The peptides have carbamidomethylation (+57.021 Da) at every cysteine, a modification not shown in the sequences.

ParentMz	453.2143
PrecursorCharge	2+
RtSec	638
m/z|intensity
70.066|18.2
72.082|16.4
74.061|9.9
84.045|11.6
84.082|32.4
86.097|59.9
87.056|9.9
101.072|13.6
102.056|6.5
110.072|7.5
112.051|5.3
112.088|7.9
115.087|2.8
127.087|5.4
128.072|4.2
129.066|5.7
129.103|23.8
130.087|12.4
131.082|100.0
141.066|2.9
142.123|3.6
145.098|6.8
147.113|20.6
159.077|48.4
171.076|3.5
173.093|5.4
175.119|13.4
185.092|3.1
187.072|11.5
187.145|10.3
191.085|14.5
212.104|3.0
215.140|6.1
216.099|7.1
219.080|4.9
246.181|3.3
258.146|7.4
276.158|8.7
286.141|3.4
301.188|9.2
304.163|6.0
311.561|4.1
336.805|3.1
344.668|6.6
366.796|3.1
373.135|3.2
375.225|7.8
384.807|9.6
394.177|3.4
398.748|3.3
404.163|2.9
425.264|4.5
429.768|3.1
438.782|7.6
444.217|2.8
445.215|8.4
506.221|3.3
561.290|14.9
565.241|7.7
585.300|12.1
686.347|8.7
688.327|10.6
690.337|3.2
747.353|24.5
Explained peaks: 147.113 (y1), 276.158 (y2), 375.225 (y3), 561.290 (y5), 690.337 (y6), 747.353 (y7), 159.077 (b2), 216.099 (b3), 129.103 (y1-H2O), 130.087 (y1-NH3), 258.146 (y2-H2O), 141.066 (b2-H2O), 131.082 (a2), 286.141 (int(GEV)), 373.135 (int(GEGE)), 72.082 (V immonium), 84.045 (E-H2O immonium), 84.082 (K-NH3 immonium), 102.056 (E immonium)
Assignment: SAGEGEVEK
ID confidence: 99%
Competing matches: none
Formula: C36H60N10O17 | Calculated mass: 904.4138 Da | Error: +0.3 ppm | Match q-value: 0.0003 | Species: Homo sapiens | Precursor neutral mass: 904.414 Da | Order taken from the database: S1-A2, G5-E6

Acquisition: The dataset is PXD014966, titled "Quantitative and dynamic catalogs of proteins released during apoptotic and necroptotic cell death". In terms of species, the sample is from Homo sapiens. The sample: time: 7 h; method: label-free. Digestion was done with trypsin. Ions fragmented via HCD.